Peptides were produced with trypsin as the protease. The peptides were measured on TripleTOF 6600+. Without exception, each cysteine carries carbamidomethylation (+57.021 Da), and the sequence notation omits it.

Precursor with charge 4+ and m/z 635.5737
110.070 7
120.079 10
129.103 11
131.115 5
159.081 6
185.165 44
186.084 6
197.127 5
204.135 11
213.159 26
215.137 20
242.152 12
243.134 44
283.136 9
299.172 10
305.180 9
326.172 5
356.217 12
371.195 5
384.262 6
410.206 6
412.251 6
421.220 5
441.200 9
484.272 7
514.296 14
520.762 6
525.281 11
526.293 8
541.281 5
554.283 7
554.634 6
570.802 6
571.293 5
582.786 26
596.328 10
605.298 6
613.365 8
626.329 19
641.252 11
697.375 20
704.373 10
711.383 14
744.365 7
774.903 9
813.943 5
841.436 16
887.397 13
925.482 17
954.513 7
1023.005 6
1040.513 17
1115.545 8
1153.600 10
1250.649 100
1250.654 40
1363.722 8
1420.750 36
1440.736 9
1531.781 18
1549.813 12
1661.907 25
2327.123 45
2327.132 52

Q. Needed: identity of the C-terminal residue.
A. It is lysine (K).

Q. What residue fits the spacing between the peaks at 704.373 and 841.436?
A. Spacing 137.063 -> histidine (H), residue mass 137.059.

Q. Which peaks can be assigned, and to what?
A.
Imm-H 110.070
Imm-F 120.079
y1-H2O 129.103
a2 185.165
y2 204.135
b2 213.159
y3 305.180
y7 2+ 421.220
y9 2+ 570.802
y5 605.298
internal PGQEND 641.252
y6 704.373
y7 841.436
y8 954.513
y17 2+ 1023.005
y19 2+ 1115.545
y12 1440.736
y20 2327.123

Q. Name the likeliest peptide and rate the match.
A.
- VLPGQENDFVKGDWIHVNWTGK (very high)

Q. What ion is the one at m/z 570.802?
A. What appears at m/z 570.802 is y9 2+, namely the last 9 residues (WIHVNWTGK), charge 2+.

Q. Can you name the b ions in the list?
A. b2.

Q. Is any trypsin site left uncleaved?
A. The enzyme failed to cut after K11, giving a count of 1.